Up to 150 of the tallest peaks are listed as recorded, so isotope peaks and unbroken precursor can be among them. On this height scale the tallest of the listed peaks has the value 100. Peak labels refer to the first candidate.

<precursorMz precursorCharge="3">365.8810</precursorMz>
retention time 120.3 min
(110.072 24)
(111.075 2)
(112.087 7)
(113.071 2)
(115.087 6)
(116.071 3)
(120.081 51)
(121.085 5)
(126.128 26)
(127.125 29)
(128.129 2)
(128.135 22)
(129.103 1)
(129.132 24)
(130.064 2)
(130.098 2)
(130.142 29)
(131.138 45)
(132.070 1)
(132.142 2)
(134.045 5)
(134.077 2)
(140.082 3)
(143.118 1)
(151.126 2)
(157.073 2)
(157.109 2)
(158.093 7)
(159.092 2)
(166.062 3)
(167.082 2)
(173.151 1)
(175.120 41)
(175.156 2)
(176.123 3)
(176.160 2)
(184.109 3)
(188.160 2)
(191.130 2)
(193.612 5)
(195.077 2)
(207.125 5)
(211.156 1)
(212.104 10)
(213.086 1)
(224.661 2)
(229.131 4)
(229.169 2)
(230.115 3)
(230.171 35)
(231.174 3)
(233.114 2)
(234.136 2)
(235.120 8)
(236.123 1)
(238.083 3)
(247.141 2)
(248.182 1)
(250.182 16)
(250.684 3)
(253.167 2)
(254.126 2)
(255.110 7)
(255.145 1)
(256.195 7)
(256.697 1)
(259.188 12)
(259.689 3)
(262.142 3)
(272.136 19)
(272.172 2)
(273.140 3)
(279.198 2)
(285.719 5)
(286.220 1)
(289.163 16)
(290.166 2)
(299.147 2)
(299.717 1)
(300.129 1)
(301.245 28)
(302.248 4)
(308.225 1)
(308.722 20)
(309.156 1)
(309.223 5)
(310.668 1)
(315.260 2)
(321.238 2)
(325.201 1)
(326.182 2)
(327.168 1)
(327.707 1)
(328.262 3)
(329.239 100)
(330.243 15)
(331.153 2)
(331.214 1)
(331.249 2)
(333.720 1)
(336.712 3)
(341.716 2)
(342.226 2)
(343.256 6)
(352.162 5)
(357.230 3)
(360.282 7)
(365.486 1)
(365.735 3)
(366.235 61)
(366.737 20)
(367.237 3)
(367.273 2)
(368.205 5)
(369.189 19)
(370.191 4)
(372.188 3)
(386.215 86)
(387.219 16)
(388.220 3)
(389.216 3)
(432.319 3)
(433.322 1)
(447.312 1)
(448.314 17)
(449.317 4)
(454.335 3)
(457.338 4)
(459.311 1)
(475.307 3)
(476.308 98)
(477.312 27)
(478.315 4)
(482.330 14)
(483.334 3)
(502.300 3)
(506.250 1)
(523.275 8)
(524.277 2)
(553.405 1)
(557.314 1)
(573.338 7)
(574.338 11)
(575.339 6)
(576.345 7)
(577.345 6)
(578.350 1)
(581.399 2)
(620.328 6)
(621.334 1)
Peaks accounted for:
175.120 y1
289.163 y2
386.215 y3
193.612 y3(2+)
523.275 y4
262.142 y4(2+)
620.328 y5
310.668 y5(2+)
329.239 b1
476.308 b2
157.109 y1-H2O
158.093 y1-NH3
272.136 y2-NH3
368.205 y3-H2O
369.189 y3-NH3
506.250 y4-NH3
301.245 a1
448.314 a2
184.109 internal PN-CO
207.125 internal PH-CO
212.104 internal PN
235.120 internal PH
110.072 H immonium
112.087 R-NH3 immonium
120.081 F immonium
230.171 whole tag
126.128 tag reporter
127.125 tag reporter
128.129 tag reporter
128.135 tag reporter
129.132 tag reporter
130.142 tag reporter
131.138 tag reporter
111.075 H immonium M+1
121.085 F immonium M+1
132.142 tag reporter M+1
176.123 y1 M+1
231.174 whole tag M+1
236.123 internal PH M+1
273.140 y2-NH3 M+1
290.166 y2 M+1
302.248 a1 M+1
330.243 b1 M+1
331.249 b1 M+2
370.191 y3-NH3 M+1
387.219 y3 M+1
388.220 y3 M+2
449.317 a2 M+1
477.312 b2 M+1
478.315 b2 M+2
524.277 y4 M+1
621.334 y5 M+1
Ranked matches:
  [TMT6plex]-VFPHPNR (99%)
Molecular formula: C48[13C]4H79N14[15N]O11; Explained intensity: 69%; Bond coverage: 6 of 6; Protein match: Y-box-binding protein 3 (Ybx3, Q9JKB3); Location: 244-250

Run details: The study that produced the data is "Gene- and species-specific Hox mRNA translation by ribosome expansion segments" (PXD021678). The sample comes from Mus musculus. The study asks how a stem-loop in the 5' UTR of mouse Hoxa9 mRNA recruits ribosomes through rRNA expansion segment ES9S. RNA-protein complexes were pulled down with 4xS1m-aptamer fusion RNAs (Hoxa9 elements P3 and P4 in C3H/10T1/2 cell lysate; Hoxa9 IRES180 and an unrelated viral IRES in E11.5 embryo lysate) against an aptamer-only control, and quantified by TMT 6plex. The sample: strain: C3H/10T1/2; material: cell lysate; extract: 4xS1m aptamer RNA pulldown, RNase A eluate. Digested with trypsin. The mass spectrometer used was LTQ Orbitrap Elite, with HCD as the fragmentation method.